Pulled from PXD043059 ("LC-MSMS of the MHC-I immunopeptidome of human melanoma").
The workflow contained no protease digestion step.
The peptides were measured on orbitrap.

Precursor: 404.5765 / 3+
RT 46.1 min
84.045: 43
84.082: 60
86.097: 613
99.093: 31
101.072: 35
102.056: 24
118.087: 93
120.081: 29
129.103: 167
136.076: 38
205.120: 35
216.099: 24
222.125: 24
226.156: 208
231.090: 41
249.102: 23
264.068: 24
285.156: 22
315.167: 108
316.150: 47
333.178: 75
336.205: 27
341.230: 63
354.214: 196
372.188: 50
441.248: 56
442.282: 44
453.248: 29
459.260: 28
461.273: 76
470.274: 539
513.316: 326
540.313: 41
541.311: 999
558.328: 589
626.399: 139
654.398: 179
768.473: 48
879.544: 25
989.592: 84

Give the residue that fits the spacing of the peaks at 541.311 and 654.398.
That is a gap of 113.087, so it matches leucine or isoleucine (L/I) (residue mass 113.084).

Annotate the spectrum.
118.087 -> y1 | 205.120 -> y2 | 333.178 -> y3 | 461.273 -> y4 | 558.328 -> y5 | 341.230 -> b3 | 470.274 -> b4 | 541.311 -> b5 | 654.398 -> b6 | 879.544 -> b8 | 315.167 -> y3-H2O | 316.150 -> y3-NH3 | 540.313 -> y5-H2O | 453.248 -> b4-NH3 | 989.592 -> b9-H2O | 442.282 -> a4 | 513.316 -> a5 | 626.399 -> a6 | 216.099 -> internal-QS | 226.156 -> internal-PK | 354.214 -> internal-PKQ | 441.248 -> internal-PKQS | 84.045 -> imm. E-H2O | 84.082 -> imm. K-NH3 | 86.097 -> imm. L/I | 101.072 -> imm. Q | 102.056 -> imm. E

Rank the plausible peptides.
  RLAEALPKQSV	99%

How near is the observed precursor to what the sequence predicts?
Calc. m/z 404.5751, error +3.5 ppm.

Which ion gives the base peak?
m/z 541.311, ion b5, the first 5 residues (RLAEA), charge 1+.

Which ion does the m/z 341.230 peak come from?
The peak at m/z 341.230 is the ion b3, which here means the first 3 residues (RLA), charge 1+.